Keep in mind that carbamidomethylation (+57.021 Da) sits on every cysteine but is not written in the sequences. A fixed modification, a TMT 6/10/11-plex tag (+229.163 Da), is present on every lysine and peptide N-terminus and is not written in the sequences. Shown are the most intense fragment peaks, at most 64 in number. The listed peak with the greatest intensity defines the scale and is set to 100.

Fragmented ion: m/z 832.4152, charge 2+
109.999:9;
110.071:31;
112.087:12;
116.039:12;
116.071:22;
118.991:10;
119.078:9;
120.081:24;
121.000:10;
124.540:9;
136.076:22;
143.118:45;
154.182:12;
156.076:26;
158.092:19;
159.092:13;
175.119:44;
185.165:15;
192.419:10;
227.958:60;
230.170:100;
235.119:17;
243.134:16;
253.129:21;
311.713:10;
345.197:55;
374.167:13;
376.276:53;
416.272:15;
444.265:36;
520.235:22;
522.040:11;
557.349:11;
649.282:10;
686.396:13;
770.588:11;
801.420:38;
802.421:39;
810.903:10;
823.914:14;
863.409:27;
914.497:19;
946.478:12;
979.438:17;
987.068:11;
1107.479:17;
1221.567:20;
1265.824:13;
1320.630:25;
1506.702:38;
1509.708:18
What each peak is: 112.087 Imm-R-NH3, 158.092 y1-NH3, 175.119 y1, 230.170 whole tag, 345.197 b1, 374.167 y3-NH3, 416.272 a2, 444.265 b2, 520.235 y4, 557.349 b3, 649.282 y5, 686.396 b4, 801.420 b5, 802.421 b5 13C, 863.409 y7, 914.497 b6, 1107.479 y9
Candidates:
#1 DVLEDITEESER (confidence 0.99)
Formula: C66[13C]4H115N16[15N]O29 | Theoretical neutral mass: 1662.8151 Da | Explained intensity: 43% | Cleavages seen: 9 of 11 | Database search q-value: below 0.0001 | Organism: Drosophila melanogaster | Precursor neutral mass: 1662.816 Da

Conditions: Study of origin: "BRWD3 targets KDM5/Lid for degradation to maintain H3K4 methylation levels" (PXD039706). Species sampled: Drosophila melanogaster. The proteins were cleaved with trypsin. Setup: Orbitrap Fusion, HCD.